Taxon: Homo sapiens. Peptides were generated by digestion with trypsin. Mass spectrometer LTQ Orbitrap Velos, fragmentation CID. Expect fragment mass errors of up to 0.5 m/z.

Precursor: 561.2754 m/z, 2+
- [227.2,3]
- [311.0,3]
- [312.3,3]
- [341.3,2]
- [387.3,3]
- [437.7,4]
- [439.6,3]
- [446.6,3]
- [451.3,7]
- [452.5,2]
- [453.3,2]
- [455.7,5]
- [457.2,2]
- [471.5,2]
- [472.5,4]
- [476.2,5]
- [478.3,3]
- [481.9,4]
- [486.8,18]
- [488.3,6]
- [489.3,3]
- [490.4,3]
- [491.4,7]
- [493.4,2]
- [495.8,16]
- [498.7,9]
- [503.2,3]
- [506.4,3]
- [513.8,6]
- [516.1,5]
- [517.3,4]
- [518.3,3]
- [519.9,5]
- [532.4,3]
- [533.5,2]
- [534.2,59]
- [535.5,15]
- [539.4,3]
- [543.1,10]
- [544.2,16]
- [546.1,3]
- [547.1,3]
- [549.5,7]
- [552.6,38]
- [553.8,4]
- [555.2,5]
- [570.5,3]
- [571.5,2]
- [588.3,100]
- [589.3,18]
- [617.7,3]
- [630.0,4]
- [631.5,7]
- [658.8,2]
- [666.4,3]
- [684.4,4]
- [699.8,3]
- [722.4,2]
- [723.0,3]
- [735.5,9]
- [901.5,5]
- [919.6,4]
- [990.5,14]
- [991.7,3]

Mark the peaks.
  491.4 y5
  534.2 b5
  552.6 p-18^2+
  570.5 y6-18
  588.3 y6
  589.3 y6 13C
  631.5 b6
  735.5 y7
  901.5 b9-18
  919.6 b9
  990.5 b10
  991.7 b10 13C

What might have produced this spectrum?
AVTDFPSNSAL
Reliability: 99%
Other possibilities: n/a

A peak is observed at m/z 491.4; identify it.
That's y5 at m/z 491.4, in other words the last 5 residues (SNSAL), charge 1+.